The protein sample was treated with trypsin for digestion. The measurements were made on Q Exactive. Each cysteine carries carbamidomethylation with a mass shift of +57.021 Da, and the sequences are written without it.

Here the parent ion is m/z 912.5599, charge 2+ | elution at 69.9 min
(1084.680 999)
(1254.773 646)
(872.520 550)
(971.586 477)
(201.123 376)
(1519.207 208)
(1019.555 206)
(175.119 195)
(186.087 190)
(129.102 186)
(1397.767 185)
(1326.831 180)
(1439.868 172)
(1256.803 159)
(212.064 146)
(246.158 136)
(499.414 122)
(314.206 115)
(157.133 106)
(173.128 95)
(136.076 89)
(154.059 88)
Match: SLIANAGILVSEVVLVAR
Est. probability: 99%
Lower-ranked matches: -
PTMs: none; Mass error: +9.4 ppm; Cleavages seen: 9 of 17; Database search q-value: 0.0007; Precursor neutral mass: 1823.105 Da; Residues whose order the peaks leave open: S1-L2, N5-A6, G7-I8, S11-V16
Ion assignments: {"a2": 173.128, "y1": 175.119, "AN internal": 186.087, "b2": 201.123, "y2": 246.158, "b3": 314.206, "y8": 872.520, "y9": 971.586, "y10": 1084.680, "y12": 1254.773, "y14": 1439.868}